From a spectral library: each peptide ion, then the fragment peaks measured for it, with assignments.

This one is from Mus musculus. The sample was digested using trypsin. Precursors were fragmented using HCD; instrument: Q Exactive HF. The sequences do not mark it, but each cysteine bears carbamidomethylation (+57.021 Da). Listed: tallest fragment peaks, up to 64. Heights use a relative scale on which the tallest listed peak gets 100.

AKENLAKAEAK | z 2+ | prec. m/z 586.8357
82.071	8	?
84.082	23	immonium K-NH3
110.072	12	?
111.994	7	?
112.304	7	?
125.380	7	?
129.103	100	y1-H2O
130.086	12	y1-NH3
175.120	9	?
200.140	24	b2
218.150	22	y2
237.647	7	?
241.524	8	?
303.932	14	?
329.183	8	b3
330.463	8	?
352.577	7	?
353.817	8	?
407.056	8	?
487.274	10	y9(2+)
551.310	8	?
577.812	10	?
578.328	14	precursor-NH3(2+)
617.364	17	y6
627.339	11	?
730.459	12	?
844.490	18	y8
845.483	11	?
955.531	10	b9
973.534	40	y9
1142.227	9	?
Reliability: 0.99

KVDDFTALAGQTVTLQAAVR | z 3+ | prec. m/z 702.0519
147.113	4	?
173.129	8	internal-TV-CO
175.119	16	y1
186.088	6	internal-GQ
187.144	8	internal-TL-CO
201.124	9	internal-TV
211.502	4	?
212.104	5	?
215.138	9	internal-TL
223.108	5	?
240.134	5	?
257.124	5	internal-AGQ
269.124	12	?
274.186	9	y2
303.954	4	?
340.161	4	?
343.199	5	b3
345.223	11	y3
358.171	4	internal-AGQT
380.188	6	b7-H2O(2+)
416.262	19	y4
475.225	4	?
526.305	4	?
527.300	5	y5-NH3
532.205	4	?
533.293	4	?
544.321	34	y5
615.311	6	b12-H2O(2+)
624.314	4	b12(2+)
624.817	4	b12(2+)+i
625.329	4	?
632.364	9	?
638.299	4	?
657.405	33	y6
688.331	6	b6-H2O
689.344	8	?
697.979	4	?
698.579	5	?
706.351	7	b6
758.452	100	y7
761.455	4	?
770.449	6	?
777.377	37	b7
782.392	5	?
831.494	9	?
857.523	43	y8
862.457	5	?
872.456	6	b8-H2O
890.460	31	b8
944.558	5	?
958.568	33	y9
961.499	21	b9
1018.514	10	b10
1045.615	5	?
1052.534	5	?
1069.600	4	y10-NH3
1086.617	6	y10
1126.620	6	y11-NH3
1143.646	11	y11
1146.581	7	b11
1196.683	5	y12-H2O
1197.666	5	y12-NH3
1214.674	6	y12
1229.616	11	b12-H2O
Reliability: 0.99

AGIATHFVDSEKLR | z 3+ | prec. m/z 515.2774
110.072	15	immonium H
120.081	28	immonium F
129.066	7	b2
129.102	100	?
130.086	24	?
131.081	49	?
143.118	12	?
147.113	32	?
157.133	8	?
159.076	20	?
173.092	9	?
175.119	26	y1
183.149	7	?
226.155	14	?
239.113	9	?
240.134	7	?
242.150	8	b3
244.165	69	?
245.129	7	?
258.144	9	?
304.642	6	?
305.140	8	?
310.149	6	internal-ATH
342.628	12	?
358.212	10	?
416.297	7	y3
423.224	11	?
428.256	7	?
456.257	9	?
462.231	12	?
508.587	7	?
538.253	7	?
558.295	8	?
565.209	6	?
565.800	19	y9(2+)
569.335	9	?
584.319	6	?
585.320	8	?
601.373	6	?
616.336	9	?
632.371	12	y5
637.321	6	?
638.308	9	?
640.321	9	?
651.260	7	?
651.850	20	y11(2+)
667.289	13	?
672.382	11	?
696.262	7	?
713.359	9	?
714.366	9	?
736.899	11	y13(2+)
737.410	12	?
747.403	14	y6
757.473	6	?
785.461	20	?
786.474	10	?
801.449	21	?
811.811	6	?
846.467	21	y7
878.423	6	?
900.519	14	?
901.507	12	?
993.537	29	y8
Reliability: 0.99

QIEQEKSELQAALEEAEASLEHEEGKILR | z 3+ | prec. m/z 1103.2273
242.149	8	b2
258.108	8	internal-EQ
288.202	6	y2
371.190	8	b3
401.286	7	y3
482.223	6	b4-NH3
491.277	10	y8(2+)
521.307	8	?
586.403	13	y5
610.283	7	b5-H2O
611.268	8	b5-NH3
628.291	8	b5
634.313	6	b11-NH3(2+)
655.856	8	y11(2+)
691.376	10	y12(2+)
715.453	12	y6
740.335	12	?
741.364	6	?
791.416	10	y14(2+)
826.395	6	b7-NH3
842.436	11	?
844.491	15	y7
855.932	6	y15(2+)
947.962	38	?
955.469	8	?
972.461	6	b8
981.548	31	y8
1003.495	8	y18-H2O(2+)
1012.518	7	y18(2+)
1017.512	6	?
1023.186	9	?
1023.503	9	?
1048.024	10	y19(2+)
1085.545	8	b9
1091.544	9	?
1097.220	35	precursor-H2O(3+)
1097.549	100	precursor-NH3(3+)
1110.588	27	y9
1112.057	8	y20(2+)
1112.573	12	?
1168.605	11	y21(2+)
1169.584	10	?
1170.066	10	?
1223.673	14	y10
1233.132	6	y22(2+)
1233.627	10	y22(2+)+i
1267.620	8	b11-NH3
1276.642	29	y23(2+)
1310.707	30	y11
1338.653	7	b12-NH3
1340.687	14	y24(2+)
1342.662	9	?
1381.734	24	y12
1405.208	7	y25(2+)
1405.705	13	y25(2+)+i
1447.733	6	?
1469.744	8	?
1510.790	17	y13
1533.751	7	y27(2+)
1581.814	16	y14
1710.859	11	y15
1839.911	9	y16
1840.890	8	?
1894.930	19	?
Reliability: 0.99